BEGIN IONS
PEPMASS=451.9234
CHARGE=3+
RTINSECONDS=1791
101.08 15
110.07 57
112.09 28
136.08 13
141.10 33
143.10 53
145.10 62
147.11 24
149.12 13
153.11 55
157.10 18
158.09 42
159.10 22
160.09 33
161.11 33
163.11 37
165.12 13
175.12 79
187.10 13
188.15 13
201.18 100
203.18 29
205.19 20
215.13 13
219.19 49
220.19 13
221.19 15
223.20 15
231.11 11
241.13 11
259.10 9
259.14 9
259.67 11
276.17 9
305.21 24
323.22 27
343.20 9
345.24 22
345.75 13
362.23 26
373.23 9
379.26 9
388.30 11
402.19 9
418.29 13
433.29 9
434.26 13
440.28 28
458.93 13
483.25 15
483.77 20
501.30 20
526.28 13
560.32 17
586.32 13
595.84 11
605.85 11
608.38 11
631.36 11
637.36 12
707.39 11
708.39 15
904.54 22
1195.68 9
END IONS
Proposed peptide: [+304.2054]-GREFGNLTR
Probability: 99%
PTMs: an iTRAQ 8-plex tag on the N-terminus
Calculated mass: 1352.7468 Da
Precursor mass error: +1.2 ppm
Matched intensity: 19%
Backbone bonds with an ion: 7 of 8
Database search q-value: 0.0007
Species: Homo sapiens
Residues the ladder does not order: G5-N6
Peak identities: 175.12 -> y1, 158.09 -> y1-17, 112.09 -> Imm-R-17, 362.23 -> b1, 501.30 -> b2-17, 560.32 -> y5, 483.25 -> b6^2, 259.67 -> b2^2, 707.39 -> y6, 259.14 -> y2-17, 276.17 -> y2

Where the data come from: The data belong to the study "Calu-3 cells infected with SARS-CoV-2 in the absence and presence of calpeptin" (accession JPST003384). Source species: Homo sapiens. Sample details: strain: Calu-3; material: cells. Proteins were digested with trypsin. Measurements were performed with TripleTOF 5600 as the instrument.